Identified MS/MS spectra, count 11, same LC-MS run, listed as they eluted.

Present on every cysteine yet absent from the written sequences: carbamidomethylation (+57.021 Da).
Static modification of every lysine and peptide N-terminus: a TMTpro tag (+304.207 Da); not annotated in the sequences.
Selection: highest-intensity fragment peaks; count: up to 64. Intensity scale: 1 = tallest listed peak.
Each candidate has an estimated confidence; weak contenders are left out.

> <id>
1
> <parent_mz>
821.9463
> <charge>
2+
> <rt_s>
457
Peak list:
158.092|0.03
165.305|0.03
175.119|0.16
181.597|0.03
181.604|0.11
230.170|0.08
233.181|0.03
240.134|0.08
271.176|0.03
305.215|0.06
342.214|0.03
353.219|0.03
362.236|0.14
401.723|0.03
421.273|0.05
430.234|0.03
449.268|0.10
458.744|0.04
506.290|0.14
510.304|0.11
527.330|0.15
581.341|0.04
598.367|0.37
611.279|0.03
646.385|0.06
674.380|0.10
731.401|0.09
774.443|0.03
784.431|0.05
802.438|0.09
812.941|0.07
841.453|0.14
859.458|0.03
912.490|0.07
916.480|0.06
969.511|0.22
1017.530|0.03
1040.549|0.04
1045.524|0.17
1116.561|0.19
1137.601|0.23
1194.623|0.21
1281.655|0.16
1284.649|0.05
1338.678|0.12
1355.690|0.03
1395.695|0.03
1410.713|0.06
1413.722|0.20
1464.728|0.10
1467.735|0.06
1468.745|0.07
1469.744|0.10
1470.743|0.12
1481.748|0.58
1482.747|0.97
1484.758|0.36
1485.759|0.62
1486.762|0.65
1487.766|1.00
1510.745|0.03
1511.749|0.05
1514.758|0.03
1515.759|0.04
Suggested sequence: GSGPAGAGGEAPAALR
Chance of being right: 0.99
Matched intensity: 40%
Cleavages seen: 14 of 15
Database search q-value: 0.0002
Source protein: Exosome complex component MTR3 (Exosc6, Q8BTW3)
Neutral mass: 1641.878 Da
Marked peaks: [(598.367, "y6"), (1137.601, "y13"), (969.511, "y11"), (1194.623, "y14"), (1116.561, "b11"), (1045.524, "b10"), (175.119, "y1"), (1281.655, "y15"), (527.330, "y5"), (841.453, "y9"), (506.290, "b3"), (362.236, "b1"), (510.304, "y5-NH3"), (449.268, "b2"), (674.380, "b5"), (802.438, "b7"), (731.401, "b6"), (240.134, "int APA"), (812.941, "p-H2O++"), (912.490, "y10"), (646.385, "a5"), (916.480, "b9"), (305.215, "intact tag"), (421.273, "a2"), (784.431, "y8"), (1284.649, "b13"), (1040.549, "y12"), (581.341, "y6-NH3"), (774.443, "a7"), (859.458, "b8"), (353.219, "int PAAL"), (1017.530, "a10"), (1355.690, "b14"), (342.214, "y3-NH3"), (271.176, "y2-NH3"), (158.092, "y1-NH3")]

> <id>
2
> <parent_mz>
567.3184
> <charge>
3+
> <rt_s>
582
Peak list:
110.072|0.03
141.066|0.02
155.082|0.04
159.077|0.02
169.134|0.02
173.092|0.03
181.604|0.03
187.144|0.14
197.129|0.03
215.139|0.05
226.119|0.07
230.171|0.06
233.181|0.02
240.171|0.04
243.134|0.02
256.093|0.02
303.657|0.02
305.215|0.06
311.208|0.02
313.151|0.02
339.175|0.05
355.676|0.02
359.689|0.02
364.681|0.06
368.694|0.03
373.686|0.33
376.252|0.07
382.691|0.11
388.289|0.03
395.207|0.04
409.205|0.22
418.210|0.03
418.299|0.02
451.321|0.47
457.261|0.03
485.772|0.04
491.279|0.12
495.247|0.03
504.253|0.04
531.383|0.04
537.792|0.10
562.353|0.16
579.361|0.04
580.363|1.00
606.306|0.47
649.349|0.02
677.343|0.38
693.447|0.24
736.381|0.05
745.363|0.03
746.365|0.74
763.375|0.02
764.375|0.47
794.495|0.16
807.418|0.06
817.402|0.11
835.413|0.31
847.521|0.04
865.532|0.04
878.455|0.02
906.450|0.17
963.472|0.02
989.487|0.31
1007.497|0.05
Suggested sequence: ADDASAATIEK
Chance of being right: 0.99
Matched intensity: 77%
Cleavages seen: 10 of 10
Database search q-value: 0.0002
Source protein: WW domain-binding protein 11 (Wbp11, Q923D5)
Neutral mass: 1698.933 Da
Marked peaks: [(580.363, "y2"), (746.365, "b5-H2O"), (451.321, "y1"), (764.375, "b5"), (606.306, "b3"), (677.343, "b4"), (835.413, "b6"), (989.487, "b8-H2O"), (693.447, "y3"), (906.450, "b7"), (562.353, "y2-H2O"), (794.495, "y4"), (187.144, "int TI-CO"), (491.279, "b2"), (817.402, "b6-H2O"), (376.252, "b1"), (305.215, "intact tag"), (807.418, "a6"), (1007.497, "b8"), (736.381, "a5"), (215.139, "int TI"), (865.532, "y5"), (847.521, "y5-H2O"), (155.082, "int AT-H2O"), (173.092, "int AT"), (197.129, "int TI-H2O"), (159.077, "int AS"), (878.455, "a7"), (649.349, "a4"), (141.066, "int AS-H2O"), (243.134, "int IE")]

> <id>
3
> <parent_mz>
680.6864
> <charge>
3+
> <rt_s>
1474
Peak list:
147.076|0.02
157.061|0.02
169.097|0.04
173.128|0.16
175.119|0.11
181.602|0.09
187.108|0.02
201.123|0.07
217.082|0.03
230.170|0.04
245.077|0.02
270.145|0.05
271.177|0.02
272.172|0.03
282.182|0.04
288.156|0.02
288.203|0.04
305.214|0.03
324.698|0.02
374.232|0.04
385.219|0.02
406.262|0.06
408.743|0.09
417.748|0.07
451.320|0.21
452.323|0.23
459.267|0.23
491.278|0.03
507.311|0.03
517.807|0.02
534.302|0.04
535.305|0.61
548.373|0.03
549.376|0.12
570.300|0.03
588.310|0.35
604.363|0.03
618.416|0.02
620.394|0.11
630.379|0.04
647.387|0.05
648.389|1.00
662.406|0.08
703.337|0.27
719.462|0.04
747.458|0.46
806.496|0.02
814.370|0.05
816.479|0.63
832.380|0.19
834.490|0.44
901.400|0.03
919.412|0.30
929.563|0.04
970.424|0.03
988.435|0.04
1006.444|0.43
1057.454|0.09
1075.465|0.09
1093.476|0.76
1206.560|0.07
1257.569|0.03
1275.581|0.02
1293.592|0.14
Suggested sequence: TELVSISSSEDEGNLR
Chance of being right: 0.99
Matched intensity: 83%
Cleavages seen: 14 of 15
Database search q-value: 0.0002
Source protein: Microtubule-actin cross-linking factor 1, isoforms 1/2/3/4 (Macf1, Q9QXZ0)
Neutral mass: 2039.037 Da
Marked peaks: [(648.389, "b3"), (1093.476, "y10"), (816.479, "b5-H2O"), (535.305, "b2"), (747.458, "b4"), (834.490, "b5"), (1006.444, "y9"), (588.310, "y5"), (919.412, "y8"), (703.337, "y6"), (459.267, "y4"), (832.380, "y7"), (173.128, "int SI-CO"), (1293.592, "y12"), (620.394, "a3"), (175.119, "y1"), (1075.465, "y10-H2O"), (201.123, "int SI"), (1206.560, "y11"), (406.262, "b1"), (270.145, "int SIS-H2O"), (814.370, "y7-H2O"), (929.563, "b6-H2O"), (719.462, "a4"), (630.379, "b3-H2O"), (169.097, "int VS-H2O"), (988.435, "y9-H2O"), (288.203, "y2"), (570.300, "y5-H2O"), (507.311, "a2"), (305.214, "intact tag"), (217.082, "int SE"), (901.400, "y8-H2O"), (806.496, "a5"), (271.177, "y2-NH3"), (187.108, "int VS"), (385.219, "y3-NH3"), (288.156, "int SIS"), (245.077, "int ED"), (1275.581, "y12-H2O")]

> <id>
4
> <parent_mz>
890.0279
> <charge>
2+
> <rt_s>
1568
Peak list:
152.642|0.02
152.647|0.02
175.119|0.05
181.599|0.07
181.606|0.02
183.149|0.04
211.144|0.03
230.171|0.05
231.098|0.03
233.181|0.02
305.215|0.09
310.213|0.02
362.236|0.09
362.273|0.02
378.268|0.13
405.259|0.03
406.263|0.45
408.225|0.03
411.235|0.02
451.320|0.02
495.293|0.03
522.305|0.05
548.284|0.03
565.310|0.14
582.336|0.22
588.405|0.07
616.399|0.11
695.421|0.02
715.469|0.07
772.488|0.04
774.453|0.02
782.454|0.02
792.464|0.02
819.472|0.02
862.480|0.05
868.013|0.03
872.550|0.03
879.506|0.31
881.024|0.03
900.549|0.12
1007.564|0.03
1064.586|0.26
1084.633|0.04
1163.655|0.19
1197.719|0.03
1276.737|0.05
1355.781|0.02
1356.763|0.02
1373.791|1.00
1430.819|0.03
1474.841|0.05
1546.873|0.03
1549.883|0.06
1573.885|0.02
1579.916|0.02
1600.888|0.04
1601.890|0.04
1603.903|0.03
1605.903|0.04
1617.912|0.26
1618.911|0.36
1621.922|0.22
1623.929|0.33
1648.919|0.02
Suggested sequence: TPIVGQPSIPGGPVR
Chance of being right: 0.99
Matched intensity: 64%
Cleavages seen: 10 of 14
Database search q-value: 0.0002
Source protein: Alpha-2-HS-glycoprotein (AHSG, P12763)
Neutral mass: 1778.041 Da
Marked peaks: [(1373.791, "y14"), (406.263, "b1"), (879.506, "y9"), (1064.586, "y11"), (582.336, "y6"), (1163.655, "y12"), (565.310, "y6-NH3"), (378.268, "a1"), (900.549, "b6"), (616.399, "b3"), (305.215, "intact tag"), (715.469, "b4"), (588.405, "a3"), (862.480, "y9-NH3"), (175.119, "y1"), (1276.737, "y13"), (772.488, "b5"), (183.149, "int PI-CO"), (1084.633, "b8"), (495.293, "int PIVGQ"), (881.024, "p-H2O++"), (211.144, "int PI"), (408.225, "int PGGPV"), (872.550, "a6"), (1197.719, "b9"), (1007.564, "y10"), (411.235, "y4-NH3"), (695.421, "y7"), (310.213, "int PIV"), (1356.763, "y14-NH3"), (782.454, "y8"), (1355.781, "y14-H2O")]

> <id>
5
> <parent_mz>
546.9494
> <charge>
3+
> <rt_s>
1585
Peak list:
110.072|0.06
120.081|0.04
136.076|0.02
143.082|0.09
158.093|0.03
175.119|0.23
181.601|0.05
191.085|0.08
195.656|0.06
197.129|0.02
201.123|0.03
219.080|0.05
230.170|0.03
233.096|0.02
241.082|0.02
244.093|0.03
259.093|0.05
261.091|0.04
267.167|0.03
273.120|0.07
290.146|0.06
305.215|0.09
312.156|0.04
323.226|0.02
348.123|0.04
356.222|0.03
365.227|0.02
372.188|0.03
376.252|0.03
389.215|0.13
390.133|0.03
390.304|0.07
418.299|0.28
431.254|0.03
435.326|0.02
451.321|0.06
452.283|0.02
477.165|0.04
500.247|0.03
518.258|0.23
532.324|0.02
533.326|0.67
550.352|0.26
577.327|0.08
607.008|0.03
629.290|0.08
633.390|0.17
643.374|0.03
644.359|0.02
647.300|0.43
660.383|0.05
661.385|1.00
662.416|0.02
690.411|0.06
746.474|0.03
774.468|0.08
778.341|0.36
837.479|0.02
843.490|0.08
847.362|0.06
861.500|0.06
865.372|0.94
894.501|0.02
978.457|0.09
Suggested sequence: IDQISMEEVDR
Chance of being right: 0.99
Matched intensity: 82%
Cleavages seen: 10 of 10
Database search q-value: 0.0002
Source protein: Developmentally-regulated GTP-binding protein 2 (Drg2, Q9QXB9)
Neutral mass: 1637.826 Da
Marked peaks: [(661.385, "b3"), (865.372, "y7"), (533.326, "b2"), (647.300, "y5"), (778.341, "y6"), (418.299, "b1"), (518.258, "y4"), (175.119, "y1"), (633.390, "a3"), (389.215, "y3"), (305.215, "intact tag"), (978.457, "y8"), (843.490, "b5-H2O"), (191.085, "int SM-CO"), (774.468, "b4"), (629.290, "y5-H2O"), (273.120, "y2-NH3"), (390.304, "a1"), (847.362, "y7-H2O"), (290.146, "y2"), (861.500, "b5"), (259.093, "int EE"), (219.080, "int SM"), (261.091, "int ME"), (477.165, "int SMEE"), (348.123, "int SME"), (390.133, "int MEE"), (158.093, "y1-NH3"), (372.188, "y3-NH3"), (643.374, "b3-H2O"), (500.247, "y4-H2O"), (746.474, "a4"), (244.093, "int DQ"), (201.123, "int IS"), (644.359, "b3-NH3"), (233.096, "int ME-CO"), (241.082, "int EE-H2O")]

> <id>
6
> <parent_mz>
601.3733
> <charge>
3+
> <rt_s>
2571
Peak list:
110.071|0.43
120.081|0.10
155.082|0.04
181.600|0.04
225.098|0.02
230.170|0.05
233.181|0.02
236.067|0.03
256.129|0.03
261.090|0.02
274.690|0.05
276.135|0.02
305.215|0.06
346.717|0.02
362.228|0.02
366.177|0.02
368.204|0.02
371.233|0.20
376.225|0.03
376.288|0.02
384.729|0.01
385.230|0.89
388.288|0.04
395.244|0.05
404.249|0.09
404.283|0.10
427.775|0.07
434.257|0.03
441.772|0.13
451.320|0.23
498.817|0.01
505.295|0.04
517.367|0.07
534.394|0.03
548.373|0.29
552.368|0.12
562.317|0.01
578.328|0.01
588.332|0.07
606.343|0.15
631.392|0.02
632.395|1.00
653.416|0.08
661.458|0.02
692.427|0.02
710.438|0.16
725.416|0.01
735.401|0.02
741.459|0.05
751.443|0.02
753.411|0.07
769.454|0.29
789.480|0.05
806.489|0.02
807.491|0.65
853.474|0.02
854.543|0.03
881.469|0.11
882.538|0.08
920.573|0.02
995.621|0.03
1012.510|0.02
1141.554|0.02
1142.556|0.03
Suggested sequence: VLDHLIPGTTK
Chance of being right: 0.99
Matched intensity: 74%
Cleavages seen: 10 of 10
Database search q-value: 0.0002
Source protein: Mitochondrial inner membrane protein Mpv17 (Mpv17, P19258)
Neutral mass: 1801.098 Da
Marked peaks: [(632.395, "b3"), (385.230, "b4++"), (807.491, "y5"), (110.071, "imm H"), (769.454, "b4"), (451.320, "y1"), (710.438, "y4"), (441.772, "b5++"), (552.368, "y2"), (404.283, "b1"), (404.249, "y5++"), (882.538, "b5"), (653.416, "y3"), (517.367, "b2"), (305.215, "intact tag"), (741.459, "a4"), (789.480, "y5-H2O"), (395.244, "y5-H2O++"), (155.082, "int PG"), (376.225, "b4-H2O++"), (995.621, "b6"), (854.543, "a5"), (256.129, "int PGT"), (920.573, "y6"), (346.717, "y4-H2O++"), (751.443, "b4-H2O"), (376.288, "a1"), (692.427, "y4-H2O"), (366.177, "int LDH")]
Likely also present: EATFQMELPK/3 at m/z 601.34, with b2 505.295, y2 548.373, b3 606.343, y3 661.458, b4 753.411, b5 881.469, b6 1012.510, b7 1141.554

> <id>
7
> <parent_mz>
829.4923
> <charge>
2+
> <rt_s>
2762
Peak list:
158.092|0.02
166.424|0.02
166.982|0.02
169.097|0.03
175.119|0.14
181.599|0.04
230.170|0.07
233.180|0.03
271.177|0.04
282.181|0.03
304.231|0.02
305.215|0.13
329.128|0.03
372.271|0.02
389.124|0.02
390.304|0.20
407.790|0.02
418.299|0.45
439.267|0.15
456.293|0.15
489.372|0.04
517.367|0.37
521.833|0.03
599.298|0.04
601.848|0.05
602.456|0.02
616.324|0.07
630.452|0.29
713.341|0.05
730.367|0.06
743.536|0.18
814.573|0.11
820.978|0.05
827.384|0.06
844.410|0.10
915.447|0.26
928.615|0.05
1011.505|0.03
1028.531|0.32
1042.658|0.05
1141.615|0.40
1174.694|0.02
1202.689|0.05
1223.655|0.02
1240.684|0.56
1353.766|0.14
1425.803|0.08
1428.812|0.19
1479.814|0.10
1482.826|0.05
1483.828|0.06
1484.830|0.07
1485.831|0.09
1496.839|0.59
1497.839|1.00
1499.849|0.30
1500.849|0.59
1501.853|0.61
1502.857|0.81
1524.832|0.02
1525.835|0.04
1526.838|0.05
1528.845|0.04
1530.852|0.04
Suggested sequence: LVILANNCPALR
Chance of being right: 0.99
Matched intensity: 47%
Cleavages seen: 9 of 11
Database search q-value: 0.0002
Source protein: Large ribosomal subunit protein eL30 (Rpl30, P62889)
Neutral mass: 1656.970 Da
Marked peaks: [(1240.684, "y11"), (418.299, "b1"), (1141.615, "y10"), (517.367, "b2"), (1028.531, "y9"), (630.452, "b3"), (915.447, "y8"), (390.304, "a1"), (743.536, "b4"), (456.293, "y4"), (439.267, "y4-NH3"), (175.119, "y1"), (305.215, "intact tag"), (814.573, "b5"), (844.410, "y7"), (616.324, "y5"), (827.384, "y7-NH3"), (730.367, "y6"), (928.615, "b6"), (713.341, "y6-NH3"), (1202.689, "b8"), (1042.658, "b7"), (820.978, "p-NH3++"), (489.372, "a2"), (599.298, "y5-NH3"), (271.177, "y2-NH3"), (169.097, "int PA"), (329.128, "int CPA"), (1011.505, "y9-NH3"), (282.181, "int PAL"), (602.456, "a3"), (1174.694, "a8"), (389.124, "int NNC"), (158.092, "y1-NH3"), (1223.655, "y11-NH3")]

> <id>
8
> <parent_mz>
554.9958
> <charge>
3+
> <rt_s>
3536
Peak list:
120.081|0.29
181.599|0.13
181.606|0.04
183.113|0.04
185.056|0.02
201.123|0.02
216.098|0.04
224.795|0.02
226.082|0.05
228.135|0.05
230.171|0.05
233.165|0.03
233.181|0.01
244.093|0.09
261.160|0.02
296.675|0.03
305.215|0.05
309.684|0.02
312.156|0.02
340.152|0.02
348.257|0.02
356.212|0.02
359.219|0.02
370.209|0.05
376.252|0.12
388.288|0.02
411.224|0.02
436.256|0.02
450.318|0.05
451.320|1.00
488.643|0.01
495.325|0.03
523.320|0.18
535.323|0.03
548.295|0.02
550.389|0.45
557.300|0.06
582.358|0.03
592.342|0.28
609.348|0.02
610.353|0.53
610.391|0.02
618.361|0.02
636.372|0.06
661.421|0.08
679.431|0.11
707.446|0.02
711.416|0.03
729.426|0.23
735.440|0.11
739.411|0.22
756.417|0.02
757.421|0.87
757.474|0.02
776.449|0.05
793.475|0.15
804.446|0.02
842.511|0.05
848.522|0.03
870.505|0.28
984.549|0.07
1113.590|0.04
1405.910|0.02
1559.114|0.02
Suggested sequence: AFSFLNEVK
Chance of being right: 0.99
Matched intensity: 82%
Cleavages seen: 8 of 8
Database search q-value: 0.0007
Source protein: Vesicle-associated membrane protein 7 (Vamp7, P70280)
Neutral mass: 1661.966 Da
Marked peaks: [(451.320, "y1"), (757.421, "b4"), (610.353, "b3"), (550.389, "y2"), (120.081, "imm F"), (592.342, "b3-H2O"), (870.505, "b5"), (729.426, "a4"), (739.411, "b4-H2O"), (523.320, "b2"), (793.475, "y4"), (376.252, "b1"), (679.431, "y3"), (244.093, "int NE"), (661.421, "y3-H2O"), (984.549, "b6"), (226.082, "int NE-H2O"), (305.215, "intact tag"), (842.511, "a5"), (228.135, "int LN"), (776.449, "y4-NH3"), (216.098, "int NE-CO"), (1113.590, "b7"), (582.358, "a3"), (233.165, "int FL-CO"), (495.325, "a2"), (348.257, "a1"), (261.160, "int FL")]

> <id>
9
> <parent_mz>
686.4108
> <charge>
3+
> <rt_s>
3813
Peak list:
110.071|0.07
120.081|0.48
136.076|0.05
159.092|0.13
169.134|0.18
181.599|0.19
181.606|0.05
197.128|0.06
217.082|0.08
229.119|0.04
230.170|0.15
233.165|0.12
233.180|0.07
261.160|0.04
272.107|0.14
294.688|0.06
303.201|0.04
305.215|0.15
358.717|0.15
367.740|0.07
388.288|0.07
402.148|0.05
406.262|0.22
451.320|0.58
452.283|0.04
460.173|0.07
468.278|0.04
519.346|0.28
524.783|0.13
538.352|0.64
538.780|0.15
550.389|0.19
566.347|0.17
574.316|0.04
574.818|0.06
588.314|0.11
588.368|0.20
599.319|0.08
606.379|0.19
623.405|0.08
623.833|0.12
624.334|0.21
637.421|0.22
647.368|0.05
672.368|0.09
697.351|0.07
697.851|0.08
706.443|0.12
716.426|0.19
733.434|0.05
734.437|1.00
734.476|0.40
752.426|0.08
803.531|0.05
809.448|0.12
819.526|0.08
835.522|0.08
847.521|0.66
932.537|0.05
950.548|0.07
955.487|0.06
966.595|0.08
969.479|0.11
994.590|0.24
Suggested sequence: TLSQLFIDTPVSK
Chance of being right: 0.99
Matched intensity: 65%
Cleavages seen: 12 of 12
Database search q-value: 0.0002
Source protein: Polycystin-2 (Pkd2, O35245)
Neutral mass: 2056.211 Da
Marked peaks: [(734.437, "b4"), (847.521, "b5"), (538.352, "y2"), (451.320, "y1"), (120.081, "imm F"), (734.476, "y4"), (519.346, "b2"), (994.590, "b6"), (406.262, "b1"), (637.421, "y3"), (588.368, "b3-H2O"), (716.426, "b4-H2O"), (606.379, "b3"), (169.134, "int PV-CO"), (305.215, "intact tag"), (706.443, "a4"), (233.165, "int LF-CO"), (966.595, "a6"), (217.082, "int DT"), (819.526, "a5"), (835.522, "y5"), (367.740, "y4++"), (950.548, "y6"), (197.128, "int PV"), (932.537, "y6-H2O"), (229.119, "int ID"), (261.160, "int LF")]

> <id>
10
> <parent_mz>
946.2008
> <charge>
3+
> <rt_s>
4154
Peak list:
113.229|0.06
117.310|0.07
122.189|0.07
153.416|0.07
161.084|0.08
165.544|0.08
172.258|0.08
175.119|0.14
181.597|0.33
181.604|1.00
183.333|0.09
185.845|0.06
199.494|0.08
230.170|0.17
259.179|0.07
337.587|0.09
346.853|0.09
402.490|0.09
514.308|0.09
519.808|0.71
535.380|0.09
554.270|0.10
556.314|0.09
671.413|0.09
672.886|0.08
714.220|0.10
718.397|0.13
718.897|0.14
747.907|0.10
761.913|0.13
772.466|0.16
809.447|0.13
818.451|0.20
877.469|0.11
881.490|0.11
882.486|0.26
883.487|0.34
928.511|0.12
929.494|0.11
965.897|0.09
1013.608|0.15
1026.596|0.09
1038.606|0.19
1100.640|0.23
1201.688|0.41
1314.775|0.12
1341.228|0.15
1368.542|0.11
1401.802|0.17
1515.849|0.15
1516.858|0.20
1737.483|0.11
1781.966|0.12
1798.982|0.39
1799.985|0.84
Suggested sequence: GKEDPWNSITSGALTGAILAAR
Chance of being right: 0.90
Matched intensity: 41%
Cleavages seen: 10 of 21
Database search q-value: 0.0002
Source protein: Mitochondrial import inner membrane translocase subunit Tim17-A (Timm17a, Q9Z0V8)
Neutral mass: 2835.581 Da
Marked peaks: [(519.808, "b4++"), (1201.688, "y13"), (1798.982, "y18"), (1100.640, "y12"), (1516.858, "y16 isotope"), (818.451, "b9++"), (1038.606, "b4"), (1401.802, "y15"), (772.466, "y8"), (1013.608, "y11"), (1515.849, "y16"), (718.897, "b7++ isotope"), (175.119, "y1"), (718.397, "b7++"), (761.913, "b8++"), (809.447, "b9-H2O++"), (1314.775, "y14"), (1781.966, "y18-NH3"), (671.413, "y7")]

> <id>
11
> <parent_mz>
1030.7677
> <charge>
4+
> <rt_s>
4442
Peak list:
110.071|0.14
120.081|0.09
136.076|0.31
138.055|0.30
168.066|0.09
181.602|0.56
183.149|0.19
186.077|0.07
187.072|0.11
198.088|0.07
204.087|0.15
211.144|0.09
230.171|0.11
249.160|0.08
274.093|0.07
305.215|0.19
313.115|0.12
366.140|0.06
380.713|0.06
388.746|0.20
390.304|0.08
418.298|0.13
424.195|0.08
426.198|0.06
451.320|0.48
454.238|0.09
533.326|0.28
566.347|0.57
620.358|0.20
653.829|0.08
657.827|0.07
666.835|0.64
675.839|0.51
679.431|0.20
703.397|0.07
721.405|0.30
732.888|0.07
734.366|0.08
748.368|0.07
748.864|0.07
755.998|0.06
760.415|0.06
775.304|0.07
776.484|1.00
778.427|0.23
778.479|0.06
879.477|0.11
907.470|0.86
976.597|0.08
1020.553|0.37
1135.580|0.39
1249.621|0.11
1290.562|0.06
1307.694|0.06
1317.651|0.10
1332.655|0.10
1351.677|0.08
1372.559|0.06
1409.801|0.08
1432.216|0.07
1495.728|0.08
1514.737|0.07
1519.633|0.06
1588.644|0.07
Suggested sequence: LDSTGELDNTYIFYTSDNGYHTGQFSLPIDK
Chance of being right: 0.99
Matched intensity: 63%
Cleavages seen: 15 of 30
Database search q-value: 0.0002
Source protein: N-acetylglucosamine-6-sulfatase (Gns, Q8BFR4)
Neutral mass: 4119.042 Da
Marked peaks: [(776.484, "y4"), (907.470, "b6"), (566.347, "y2"), (451.320, "y1"), (1135.580, "b8"), (1020.553, "b7"), (136.076, "imm Y"), (721.405, "b4"), (533.326, "b2"), (778.427, "b5"), (620.358, "b3"), (388.746, "y4++"), (679.431, "y3"), (183.149, "int LP-CO"), (305.215, "intact tag"), (110.071, "imm H"), (418.298, "b1"), (187.072, "int GE"), (1249.621, "b9"), (879.477, "a6"), (1332.655, "b10-H2O"), (120.081, "imm F"), (211.144, "int LP"), (390.304, "a1"), (1495.728, "b11-H2O"), (1409.801, "y10"), (424.195, "int HTGQ"), (976.597, "y6"), (703.397, "b4-H2O"), (760.415, "b5-H2O")]

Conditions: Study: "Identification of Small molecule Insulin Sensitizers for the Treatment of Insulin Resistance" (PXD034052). The sample is from Mus musculus. Reduction, alkylation, SP3 cleanup, trypsin/Lys-C digestion, TMTpro-16plex labelling, pooling, basic pH reverse-phase fractionation (24 fractions, 12 analysed), stage-tip desalting, LC-MS/MS on Orbitrap Eclipse. The peptides result from digestion with trypsin. MS2 spectra: HCD, acquired on Orbitrap Eclipse.